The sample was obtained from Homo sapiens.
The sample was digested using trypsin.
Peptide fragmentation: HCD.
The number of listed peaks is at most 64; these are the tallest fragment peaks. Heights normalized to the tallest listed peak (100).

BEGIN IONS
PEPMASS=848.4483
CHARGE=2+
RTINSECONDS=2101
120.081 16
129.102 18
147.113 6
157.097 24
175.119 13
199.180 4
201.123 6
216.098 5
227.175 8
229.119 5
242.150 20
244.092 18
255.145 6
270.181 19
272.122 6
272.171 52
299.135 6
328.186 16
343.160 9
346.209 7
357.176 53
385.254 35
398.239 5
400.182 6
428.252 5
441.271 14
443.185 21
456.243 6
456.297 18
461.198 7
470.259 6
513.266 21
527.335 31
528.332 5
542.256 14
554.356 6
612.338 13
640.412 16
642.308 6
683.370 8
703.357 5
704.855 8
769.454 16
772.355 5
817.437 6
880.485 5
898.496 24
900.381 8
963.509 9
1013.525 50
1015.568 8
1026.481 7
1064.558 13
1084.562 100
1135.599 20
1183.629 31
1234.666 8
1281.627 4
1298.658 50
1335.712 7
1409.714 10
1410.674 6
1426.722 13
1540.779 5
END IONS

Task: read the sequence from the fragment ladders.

From precursor m/z 848.4483 and charge 2+, the neutral mass comes to 1694.882 Da.

Series: y; read from: C-terminus; start: water plus a proton (19.018):
y1 175.119: +156.101 = R
y2 272.171: +97.052 = P
y3 385.254: +113.083 = L/I
y4 456.297: +71.043 = A
y5 527.335: +71.038 = A
y6 640.412: +113.077 = L/I
y7 769.454: +129.042 = E
y8 898.496: +129.042 = E
y9 1013.525: +115.029 = D
y10 1084.562: +71.037 = A
y11 1183.629: +99.067 = V
y12 1298.658: +115.029 = D
y13 1426.722: +128.064 = Q
Intact peptide (MH+) less the final y ion: 269.17 = a mass that would fit L/I + R

b ions: N-terminus first, starting mass one proton (1.007):
b 157.097: +156.090 = a mass that would fit R, or G + V
b 270.181: +113.084 = L/I
b 398.239: +128.058 = Q
b 513.266: +115.027 = D
b 612.338: +99.072 = V
b 683.370: +71.032 = A

Result: <156.090>LQDVADEELAALPR, incomplete where a mass is shown. L stands for leucine or isoleucine, which have the same mass.

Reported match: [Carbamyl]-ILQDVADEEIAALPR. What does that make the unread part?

[Carbamyl]-I accounts for the 156.090 gap (calc. 156.090).
Its calculated mass is 1694.884 Da, and the precursor gives 1694.882.

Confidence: secure
Peak annotations:
129.102,a1
157.097,b1
175.119,y1
216.098,internal-QD-CO
242.150,internal-LQ
244.092,internal-QD
255.145,y2-NH3
270.181,b2
272.171,y2
343.160,internal-QDV
357.176,internal-LQD
385.254,y3
398.239,b3
456.243,internal-LQDV
456.297,y4
513.266,b4
527.335,y5
612.338,b5
640.412,y6
683.370,b6
704.855,y13-H2O(2+)
769.454,y7
880.485,y8-H2O
898.496,y8
1013.525,y9
1084.562,y10
1183.629,y11
1281.627,y12-NH3
1298.658,y12
1426.722,y13